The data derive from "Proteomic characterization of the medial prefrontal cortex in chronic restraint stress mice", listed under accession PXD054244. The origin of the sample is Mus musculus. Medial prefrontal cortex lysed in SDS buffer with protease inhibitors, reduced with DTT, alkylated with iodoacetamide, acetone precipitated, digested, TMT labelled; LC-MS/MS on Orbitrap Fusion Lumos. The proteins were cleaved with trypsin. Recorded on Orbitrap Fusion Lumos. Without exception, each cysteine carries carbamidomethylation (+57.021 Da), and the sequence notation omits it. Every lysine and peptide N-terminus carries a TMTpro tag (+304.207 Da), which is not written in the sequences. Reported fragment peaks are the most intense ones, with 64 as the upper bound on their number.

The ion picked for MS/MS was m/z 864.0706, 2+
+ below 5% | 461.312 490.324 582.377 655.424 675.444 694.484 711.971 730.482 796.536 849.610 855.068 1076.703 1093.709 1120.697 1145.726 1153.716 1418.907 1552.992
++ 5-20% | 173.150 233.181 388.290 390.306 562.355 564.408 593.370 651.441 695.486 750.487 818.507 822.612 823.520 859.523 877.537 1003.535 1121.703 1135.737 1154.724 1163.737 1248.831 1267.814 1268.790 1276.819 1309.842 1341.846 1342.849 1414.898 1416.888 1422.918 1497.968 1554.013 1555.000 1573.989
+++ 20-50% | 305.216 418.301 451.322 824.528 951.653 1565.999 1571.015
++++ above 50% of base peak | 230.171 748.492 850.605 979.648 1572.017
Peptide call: LKEPSIK - low, 50%; LKEPSLK - low, 50%
The I/L forms fit the peaks equally well.
Fragment ions (first sequence): 305.216 = cleaved tag, 390.306 = a1+, 418.301 = b1+, 451.322 = y1+, 562.355 = KE internal, 564.408 = y2+, 582.377 = b5++, 651.441 = y3+, 655.424 = y6++, 730.482 = y4-H2O+, 748.492 = y4+, 822.612 = a2+, 850.605 = b2+, 855.068 = prec-H2O++, 859.523 = y5-H2O+, 877.537 = y5+, 951.653 = a3+, 979.648 = b3+, 1076.703 = b4+, 1135.737 = a5+, 1145.726 = b5-H2O+, 1163.737 = b5+, 1248.831 = a6+, 1276.819 = b6+, 1309.842 = y6+